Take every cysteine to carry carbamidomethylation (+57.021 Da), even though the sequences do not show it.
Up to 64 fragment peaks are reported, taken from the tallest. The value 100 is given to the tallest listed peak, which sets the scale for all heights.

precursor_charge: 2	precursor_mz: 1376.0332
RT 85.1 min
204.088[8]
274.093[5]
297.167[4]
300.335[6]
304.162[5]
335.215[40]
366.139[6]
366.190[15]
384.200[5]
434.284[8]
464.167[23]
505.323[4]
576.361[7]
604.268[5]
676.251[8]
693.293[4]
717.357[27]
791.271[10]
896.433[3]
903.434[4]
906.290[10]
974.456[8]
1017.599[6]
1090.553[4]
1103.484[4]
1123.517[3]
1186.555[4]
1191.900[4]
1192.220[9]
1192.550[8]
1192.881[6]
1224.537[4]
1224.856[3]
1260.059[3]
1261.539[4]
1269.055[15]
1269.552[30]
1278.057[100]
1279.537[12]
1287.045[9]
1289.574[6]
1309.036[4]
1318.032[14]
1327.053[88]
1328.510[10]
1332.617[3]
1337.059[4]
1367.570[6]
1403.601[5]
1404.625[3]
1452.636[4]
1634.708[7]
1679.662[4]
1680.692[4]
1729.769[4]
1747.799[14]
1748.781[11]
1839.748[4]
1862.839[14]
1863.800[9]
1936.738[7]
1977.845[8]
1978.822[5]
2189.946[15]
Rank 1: RS(ph)AS(ph)PDDDLGSSNWEAADLGNEER
Confidence: 0.99
Formula: C104H161N33O51P2; Share of listed intensity explained: 40%; Bond coverage: 13 of 23; Species: Homo sapiens; Measured neutral mass: 2750.052 Da; Stretches of unproven order: R1-S4, P5-D6, G10-S12, A17-D18, G20-E22, E23-R24
Marked peaks: 1327.053 = precursor-H3PO4 2+; 717.357 = y6; 464.167 = b4-H3PO4; 2189.946 = y20; 1862.839 = y17; 1747.799 = y16; 791.271 = b7-H3PO4; 906.290 = b8-H3PO4; 1977.845 = y18; 676.251 = b6-H3PO4; 974.456 = y9; 1936.738 = b18-H3PO4; 1634.708 = y15; 1289.574 = y11; 1403.601 = y12; 604.268 = y5; 304.162 = y2; 1729.769 = y16-H2O; 903.434 = y8; 1103.484 = y10; 297.167 = b3-H3PO4; 1679.662 = b15-H3PO4

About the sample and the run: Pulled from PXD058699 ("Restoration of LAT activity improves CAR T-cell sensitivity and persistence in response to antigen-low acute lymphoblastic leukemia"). organism=Homo sapiens. The sample: strain: Jurkat (CD22BBz CAR clone) co-incubated with NALM6; material: cells; time: 15 min co-incubation; extract: phosphopeptides (TiO2 and Fe-NTA enrichment); fraction: high pH fraction 6. Digestion protease: trypsin. Recorded with HCD fragmentation (instrument: Q Exactive HF-X).